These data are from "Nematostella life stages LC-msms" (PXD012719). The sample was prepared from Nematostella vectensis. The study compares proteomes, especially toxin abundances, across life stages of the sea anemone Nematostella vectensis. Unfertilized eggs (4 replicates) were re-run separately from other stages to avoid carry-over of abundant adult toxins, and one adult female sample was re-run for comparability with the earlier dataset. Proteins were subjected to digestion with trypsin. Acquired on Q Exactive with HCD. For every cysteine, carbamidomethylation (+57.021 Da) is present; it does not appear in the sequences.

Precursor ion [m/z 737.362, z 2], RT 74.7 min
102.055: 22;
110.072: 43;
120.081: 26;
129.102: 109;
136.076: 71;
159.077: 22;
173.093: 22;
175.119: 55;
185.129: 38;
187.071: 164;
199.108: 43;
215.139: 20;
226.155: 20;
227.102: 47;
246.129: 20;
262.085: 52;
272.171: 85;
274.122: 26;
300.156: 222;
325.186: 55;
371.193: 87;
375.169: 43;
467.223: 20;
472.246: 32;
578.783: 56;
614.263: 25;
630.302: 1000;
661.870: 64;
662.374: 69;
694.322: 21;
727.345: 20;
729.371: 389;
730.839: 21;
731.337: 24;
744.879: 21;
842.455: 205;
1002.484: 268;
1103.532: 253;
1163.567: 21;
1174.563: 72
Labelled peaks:
y_5: 630.302
y_6: 729.371
y_8: 1002.484
y_9: 1103.532
b_3: 300.156
y_7: 842.455
b_2: 187.071
b_4: 371.193
y_2: 272.171
y_10: 1174.563
y_10-H2O++: 578.783
y_1: 175.119
TC internal: 262.085
TCI internal: 375.169
TP internal: 199.108
LA internal: 185.129
CI internal: 274.122
b_6-H2O: 614.263
AT internal: 173.093
immonium E: 102.055
a_2: 159.077
b_7-H2O: 727.345
CI-CO internal: 246.129
Best match: GELATCIVPCTPR
Assignment confidence: 0.99
PTMs: only the fixed ones | Molecular formula: C61H104N18O20S2 | Calculated monoisotopic mass: 1472.7116 Da | Explained intensity: 82% | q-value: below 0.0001 | Protein match: C-1-tetrahydrofolate synthase, cytoplasmic (NEMVEDRAFT_v1g158170, A7RG51) | Residues: 139-151 | Organism: Nematostella vectensis | Precursor neutral mass: 1472.709 Da